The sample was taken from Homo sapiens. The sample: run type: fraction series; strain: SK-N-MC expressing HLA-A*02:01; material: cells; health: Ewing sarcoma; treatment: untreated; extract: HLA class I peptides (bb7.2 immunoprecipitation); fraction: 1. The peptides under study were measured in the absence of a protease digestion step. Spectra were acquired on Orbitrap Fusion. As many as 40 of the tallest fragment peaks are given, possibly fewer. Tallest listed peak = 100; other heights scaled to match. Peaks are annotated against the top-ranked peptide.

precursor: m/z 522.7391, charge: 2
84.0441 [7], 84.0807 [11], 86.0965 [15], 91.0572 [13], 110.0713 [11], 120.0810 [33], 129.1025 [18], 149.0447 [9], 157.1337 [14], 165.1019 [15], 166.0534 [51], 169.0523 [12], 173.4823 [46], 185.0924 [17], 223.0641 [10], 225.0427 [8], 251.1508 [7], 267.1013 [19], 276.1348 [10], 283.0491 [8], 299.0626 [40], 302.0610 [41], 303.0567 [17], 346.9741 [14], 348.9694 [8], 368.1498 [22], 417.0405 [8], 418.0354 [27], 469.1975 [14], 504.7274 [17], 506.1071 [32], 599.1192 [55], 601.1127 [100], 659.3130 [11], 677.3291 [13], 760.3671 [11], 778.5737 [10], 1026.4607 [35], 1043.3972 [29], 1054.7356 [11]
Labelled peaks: 166.0534 [y1], 267.1013 [y2], 368.1498 [y3], 469.1975 [y4], 276.1348 [b2], 677.3291 [b6], 659.3130 [b6-H2O], 760.3671 [b7-H2O], 84.0441 [imm(Q-NH3)], 120.0810 [imm(F)]
Likeliest peptide: FQQTATTTM(ox)
Probability: 0.99
Mods: oxidation on M9
Share of listed intensity explained: 23%
Bonds covered: 5 of 8
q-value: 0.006
Protein's organism: Homo sapiens